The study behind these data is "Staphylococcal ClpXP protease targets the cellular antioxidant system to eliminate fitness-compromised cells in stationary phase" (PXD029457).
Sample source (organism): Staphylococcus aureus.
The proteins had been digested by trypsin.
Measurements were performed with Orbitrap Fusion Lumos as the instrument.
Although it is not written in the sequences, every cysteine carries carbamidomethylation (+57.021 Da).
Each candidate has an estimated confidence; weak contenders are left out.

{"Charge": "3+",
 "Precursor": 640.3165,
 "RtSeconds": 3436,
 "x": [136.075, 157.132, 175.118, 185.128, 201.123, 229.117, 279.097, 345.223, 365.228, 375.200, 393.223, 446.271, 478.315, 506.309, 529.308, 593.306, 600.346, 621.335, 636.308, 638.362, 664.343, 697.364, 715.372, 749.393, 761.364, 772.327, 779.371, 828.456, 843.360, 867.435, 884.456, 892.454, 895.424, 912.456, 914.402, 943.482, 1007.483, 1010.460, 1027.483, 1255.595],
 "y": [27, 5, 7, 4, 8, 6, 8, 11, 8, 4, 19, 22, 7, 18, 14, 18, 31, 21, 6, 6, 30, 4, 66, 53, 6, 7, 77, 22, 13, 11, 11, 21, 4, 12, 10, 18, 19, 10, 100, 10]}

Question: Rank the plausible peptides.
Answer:
  LAAHIDQYDIDAM(ox)TGIR, probability 99%

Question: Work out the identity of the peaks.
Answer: Y immonium = 136.075, a2 = 157.132, y1 = 175.118, b2 = 185.128, internal-ID-CO = 201.123, internal-ID = 229.117, internal-YD = 279.097, y3 = 345.223, a4 = 365.228, b7^2 = 375.200, b4 = 393.223, y4 = 446.271, a5 = 478.315, b5 = 506.309, y5-CH4SO = 529.308, y5 = 593.306, y6-CH4SO = 600.346, b6 = 621.335, y6 = 664.343, y7-CH4SO = 715.372, b7 = 749.393, y7-H2O = 761.364, y7 = 779.371, y8-CH4SO = 828.456, a8 = 884.456, y8 = 892.454, b8-NH3 = 895.424, b8 = 912.456, y9-CH4SO = 943.482, y9 = 1007.483, b9-NH3 = 1010.460, b9 = 1027.483, b11 = 1255.595